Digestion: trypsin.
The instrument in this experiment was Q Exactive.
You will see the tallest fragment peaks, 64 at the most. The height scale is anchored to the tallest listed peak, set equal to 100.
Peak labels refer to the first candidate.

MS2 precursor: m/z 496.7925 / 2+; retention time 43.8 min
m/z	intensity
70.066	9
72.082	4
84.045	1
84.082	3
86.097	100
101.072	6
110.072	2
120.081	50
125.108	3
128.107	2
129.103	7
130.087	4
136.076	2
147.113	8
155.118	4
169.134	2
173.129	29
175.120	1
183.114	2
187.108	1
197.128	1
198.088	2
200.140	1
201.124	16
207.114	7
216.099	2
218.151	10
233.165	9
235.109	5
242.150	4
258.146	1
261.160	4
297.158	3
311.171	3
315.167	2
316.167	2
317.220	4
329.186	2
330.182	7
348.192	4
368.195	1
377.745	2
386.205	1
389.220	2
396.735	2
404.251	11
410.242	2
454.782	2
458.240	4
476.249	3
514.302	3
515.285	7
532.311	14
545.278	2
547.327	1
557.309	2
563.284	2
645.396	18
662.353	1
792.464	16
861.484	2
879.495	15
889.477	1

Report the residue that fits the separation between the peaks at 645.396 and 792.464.
Delta = 147.068; match: phenylalanine (F) (residue mass 147.068).

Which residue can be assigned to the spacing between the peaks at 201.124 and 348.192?
The separation is 147.068, consistent with phenylalanine (F) at residue mass 147.068.

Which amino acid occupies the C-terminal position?
Lysine [K].

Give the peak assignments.
V immonium at 72.082 | Q-NH3 immonium at 84.045 | K-NH3 immonium at 84.082 | L/I immonium at 86.097 | Q immonium at 101.072 | F immonium at 120.081 | y1-H2O at 129.103 | y1-NH3 at 130.087 | y1 at 147.113 | a2 at 173.129 | b2-H2O at 183.114 | internal SV at 187.108 | internal QS-H2O at 198.088 | y2-H2O at 200.140 | b2 at 201.124 | internal SF-CO at 207.114 | internal QS at 216.099 | y2 at 218.151 | internal FL-CO at 233.165 | internal SF at 235.109 | internal LQ at 242.150 | y5-NH3++ at 258.146 | internal FL at 261.160 | internal QSV-H2O at 297.158 | internal LQS-H2O at 311.171 | internal QSV at 315.167 | y3 at 317.220 | internal LQS at 329.186 | b3-H2O at 330.182 | b3 at 348.192 | internal QSVA at 386.205 | internal FLQ at 389.220 | y7++ at 396.735 | y4 at 404.251 | internal SFLQ at 476.249 | y5-H2O at 514.302 | y5-NH3 at 515.285 | y5 at 532.311 | y6 at 645.396 | y7 at 792.464 | y8-H2O at 861.484 | y8 at 879.495

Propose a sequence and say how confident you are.
LSFLQSVAK (99%)

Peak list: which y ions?
y1, y2, y3, y4, y5, y6, y7 and y8.